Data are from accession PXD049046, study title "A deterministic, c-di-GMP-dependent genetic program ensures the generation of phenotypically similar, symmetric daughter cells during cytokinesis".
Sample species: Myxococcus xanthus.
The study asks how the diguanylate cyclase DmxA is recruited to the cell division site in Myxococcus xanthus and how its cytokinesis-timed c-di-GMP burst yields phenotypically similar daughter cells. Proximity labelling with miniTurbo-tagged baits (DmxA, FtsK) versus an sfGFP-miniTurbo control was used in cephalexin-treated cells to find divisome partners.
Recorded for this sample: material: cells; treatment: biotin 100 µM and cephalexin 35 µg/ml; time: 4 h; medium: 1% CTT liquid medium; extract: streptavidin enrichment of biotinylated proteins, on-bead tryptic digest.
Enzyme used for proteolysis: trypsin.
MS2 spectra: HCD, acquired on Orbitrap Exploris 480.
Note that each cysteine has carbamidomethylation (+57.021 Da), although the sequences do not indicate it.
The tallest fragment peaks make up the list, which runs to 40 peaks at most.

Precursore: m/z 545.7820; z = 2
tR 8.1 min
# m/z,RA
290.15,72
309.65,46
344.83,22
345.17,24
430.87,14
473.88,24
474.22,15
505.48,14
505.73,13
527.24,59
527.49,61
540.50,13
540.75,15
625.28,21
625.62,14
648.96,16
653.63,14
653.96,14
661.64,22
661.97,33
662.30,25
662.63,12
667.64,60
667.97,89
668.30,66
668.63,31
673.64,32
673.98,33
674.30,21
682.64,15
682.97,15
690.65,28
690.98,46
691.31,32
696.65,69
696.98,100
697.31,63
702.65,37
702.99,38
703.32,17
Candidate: TKSGESK(bio)K (prob. 30%)
Measured neutral mass: 1089.549 Da
Peak assignments: none made